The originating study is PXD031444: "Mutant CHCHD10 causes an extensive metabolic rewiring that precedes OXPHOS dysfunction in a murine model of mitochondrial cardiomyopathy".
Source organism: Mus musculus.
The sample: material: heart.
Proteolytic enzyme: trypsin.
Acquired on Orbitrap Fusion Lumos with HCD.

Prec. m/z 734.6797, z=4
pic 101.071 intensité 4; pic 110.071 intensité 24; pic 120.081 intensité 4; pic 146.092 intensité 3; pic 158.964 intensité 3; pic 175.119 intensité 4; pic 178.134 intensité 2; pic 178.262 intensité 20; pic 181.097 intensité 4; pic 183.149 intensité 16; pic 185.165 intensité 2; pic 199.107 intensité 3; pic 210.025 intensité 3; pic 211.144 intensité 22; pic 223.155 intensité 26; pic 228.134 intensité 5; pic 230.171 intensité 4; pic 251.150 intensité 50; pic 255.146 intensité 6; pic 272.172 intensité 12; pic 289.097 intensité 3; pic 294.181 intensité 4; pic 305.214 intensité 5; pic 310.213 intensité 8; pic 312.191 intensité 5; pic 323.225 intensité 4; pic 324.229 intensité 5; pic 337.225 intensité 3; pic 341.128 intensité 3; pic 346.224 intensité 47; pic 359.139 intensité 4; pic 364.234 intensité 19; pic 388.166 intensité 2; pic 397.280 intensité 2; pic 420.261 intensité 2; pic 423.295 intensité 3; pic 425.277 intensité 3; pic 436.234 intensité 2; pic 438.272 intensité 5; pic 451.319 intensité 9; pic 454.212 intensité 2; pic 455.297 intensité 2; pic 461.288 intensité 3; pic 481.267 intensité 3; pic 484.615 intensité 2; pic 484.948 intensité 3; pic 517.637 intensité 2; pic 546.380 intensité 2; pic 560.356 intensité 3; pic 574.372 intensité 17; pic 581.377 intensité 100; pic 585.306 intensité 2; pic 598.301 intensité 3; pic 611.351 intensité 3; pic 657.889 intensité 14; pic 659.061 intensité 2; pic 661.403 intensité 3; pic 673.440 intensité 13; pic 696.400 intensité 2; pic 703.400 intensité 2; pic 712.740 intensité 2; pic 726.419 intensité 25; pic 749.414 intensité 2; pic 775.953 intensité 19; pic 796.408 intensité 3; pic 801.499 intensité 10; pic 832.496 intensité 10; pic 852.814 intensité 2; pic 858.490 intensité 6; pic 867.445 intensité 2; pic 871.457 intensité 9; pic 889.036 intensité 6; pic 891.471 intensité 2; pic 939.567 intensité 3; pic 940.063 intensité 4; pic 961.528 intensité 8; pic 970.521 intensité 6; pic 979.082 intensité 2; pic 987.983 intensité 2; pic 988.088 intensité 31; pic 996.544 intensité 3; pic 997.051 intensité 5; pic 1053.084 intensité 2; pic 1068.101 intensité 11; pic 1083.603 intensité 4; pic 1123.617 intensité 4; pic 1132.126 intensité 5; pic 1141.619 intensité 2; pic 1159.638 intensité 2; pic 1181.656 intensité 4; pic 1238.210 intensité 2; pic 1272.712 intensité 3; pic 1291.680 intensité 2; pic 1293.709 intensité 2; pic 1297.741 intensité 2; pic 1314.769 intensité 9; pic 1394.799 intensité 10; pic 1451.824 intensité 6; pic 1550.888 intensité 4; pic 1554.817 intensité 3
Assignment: HLLPLVQC(+57.02)PTLIVHGEK(+304.21)DPLVPR
Confidence: high
Alternatives: none in contention
Modified residues: carbamidomethylation on C8 and a TMTpro tag on K17 | Formula: C128[13C]7H224N34[15N]2O34S | Precursor error: +3.2 ppm | Explained intensity: 82% | Bond coverage: 17 of 22 | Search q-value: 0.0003 | From protein: Serine hydrolase BPHL (Bphl, Q8R164)
Peak identities:
  581.377 y5
  251.150 b2
  346.224 b3-H2O
  988.088 y15²⁺
  223.155 a2
  726.419 y10²⁺
  110.071 immonium H
  211.144 int. LP
  364.234 b3
  775.953 y11²⁺
  574.372 b5
  183.149 int. LP-CO
  657.889 y9²⁺
  673.440 b6
  272.172 y2
  1068.101 y16²⁺
  832.496 y12²⁺
  801.499 b7
  1314.769 y9
  310.213 int. PLV
  961.528 b8
  1451.824 y10
  889.036 y13²⁺
  255.146 y2-NH3
  312.191 int. PTL
  438.272 int. PLVQ
  324.229 int. LLP
  1132.126 y17²⁺
  305.214 tag ion
  228.134 int. VQ
  940.063 y14²⁺+i
  1123.617 y17-NH3²⁺
  359.139 int. C(+57.02)PT
  181.097 int. PT-H2O
  1550.888 y11
  101.071 immonium Q
  1181.656 y18²⁺
  294.181 int. PTL-H2O
  175.119 y1
  289.097 int. QC(+57.02)
  423.295 int. LPLV
  461.288 b4
  598.301 int. PLVQC(+57.02)
  337.225 b6²⁺
  425.277 int. PTLI
  661.403 int. PTLIVH
  939.567 y14²⁺
  481.267 b8²⁺
  484.948 y10³⁺+i
  341.128 int. C(+57.02)PT-H2O
  199.107 int. PT
  1272.712 b11
  979.082 y15-H2O²⁺
  696.400 y6
  388.166 int. VQC(+57.02)
  1159.638 b10
  659.061 y15³⁺
  1141.619 b10-H2O
  546.380 a5
  517.637 y11³⁺
  1297.741 y9-NH3
  1238.210 y19²⁺
  484.615 y10³⁺